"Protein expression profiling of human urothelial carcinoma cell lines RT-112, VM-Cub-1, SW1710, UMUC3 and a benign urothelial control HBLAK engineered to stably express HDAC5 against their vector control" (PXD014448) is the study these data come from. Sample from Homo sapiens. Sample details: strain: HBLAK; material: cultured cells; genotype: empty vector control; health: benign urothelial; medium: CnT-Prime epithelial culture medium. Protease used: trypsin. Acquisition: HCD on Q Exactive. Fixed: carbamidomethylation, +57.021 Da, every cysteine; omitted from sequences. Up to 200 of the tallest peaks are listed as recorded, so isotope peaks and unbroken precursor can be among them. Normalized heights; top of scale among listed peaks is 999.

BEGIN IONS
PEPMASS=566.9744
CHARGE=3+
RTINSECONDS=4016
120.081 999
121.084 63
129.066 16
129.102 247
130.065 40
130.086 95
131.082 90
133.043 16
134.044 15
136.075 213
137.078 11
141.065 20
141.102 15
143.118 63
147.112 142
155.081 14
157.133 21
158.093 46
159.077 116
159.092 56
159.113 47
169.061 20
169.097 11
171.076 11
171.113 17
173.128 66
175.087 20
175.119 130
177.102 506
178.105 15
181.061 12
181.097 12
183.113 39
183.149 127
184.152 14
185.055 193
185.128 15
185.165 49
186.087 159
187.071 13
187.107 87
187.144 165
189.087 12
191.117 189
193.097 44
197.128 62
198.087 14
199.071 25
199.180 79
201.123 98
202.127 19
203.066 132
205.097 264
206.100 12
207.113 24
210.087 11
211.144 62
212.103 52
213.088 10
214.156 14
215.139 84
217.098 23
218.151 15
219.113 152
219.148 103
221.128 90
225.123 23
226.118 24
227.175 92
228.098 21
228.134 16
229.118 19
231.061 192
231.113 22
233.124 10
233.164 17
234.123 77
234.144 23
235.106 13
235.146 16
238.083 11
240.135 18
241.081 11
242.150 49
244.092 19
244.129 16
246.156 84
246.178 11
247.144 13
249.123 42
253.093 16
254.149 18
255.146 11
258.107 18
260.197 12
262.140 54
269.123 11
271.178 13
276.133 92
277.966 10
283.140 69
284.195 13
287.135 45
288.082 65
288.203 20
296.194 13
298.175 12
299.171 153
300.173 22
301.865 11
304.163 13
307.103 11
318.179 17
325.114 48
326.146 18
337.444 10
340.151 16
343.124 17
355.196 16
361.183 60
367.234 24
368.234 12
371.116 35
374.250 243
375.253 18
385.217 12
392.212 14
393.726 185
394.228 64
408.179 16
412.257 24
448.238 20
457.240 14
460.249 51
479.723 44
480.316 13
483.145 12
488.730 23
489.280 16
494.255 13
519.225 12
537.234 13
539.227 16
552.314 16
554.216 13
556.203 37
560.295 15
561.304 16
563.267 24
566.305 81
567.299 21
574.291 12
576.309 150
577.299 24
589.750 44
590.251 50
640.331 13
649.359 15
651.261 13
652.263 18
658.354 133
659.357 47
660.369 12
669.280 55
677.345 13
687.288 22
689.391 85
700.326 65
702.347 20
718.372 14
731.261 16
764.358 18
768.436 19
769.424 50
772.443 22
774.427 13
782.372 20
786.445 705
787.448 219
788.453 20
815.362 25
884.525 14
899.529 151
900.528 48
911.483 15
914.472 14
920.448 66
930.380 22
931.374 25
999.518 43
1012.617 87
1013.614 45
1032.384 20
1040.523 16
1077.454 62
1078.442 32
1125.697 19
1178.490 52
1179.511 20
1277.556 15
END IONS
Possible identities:
#1 DDGTGQLLLPLSDARK (99%)
Mods: none | Formula: C72H123N21O26 | Matched intensity: 31% | Protein: Plectin (PLEC, Q15149) | Organism: Homo sapiens | Precursor neutral mass: 1697.901 Da
Marked peaks:
  129.102 y1-H2O
  130.086 y1-NH3
  147.112 y1
  203.066 a2
  231.061 b2
  269.123 internal TGQ-H2O
  287.135 internal TGQ
  288.082 b3
  298.175 internal PLS
  299.171 internal GQL
  300.173 internal GQL 13C
  371.116 b4-H2O
  374.250 y3
  375.253 y3 13C
  385.217 y7-NH3++
  393.726 y7++
  394.228 y7++ 13C
  412.257 internal GQLL
  489.280 y4
  556.203 b6-H2O
  576.309 y5
  669.280 b7-H2O
  687.288 b7
  689.391 y6
  768.436 y7-H2O
  769.424 y7-NH3
  782.372 b8-H2O
  786.445 y7
  787.448 y7 13C
  788.453 y7 13C2
  899.529 y8
  900.528 y8 13C
  1012.617 y9
  1013.614 y9 13C
  1125.697 y10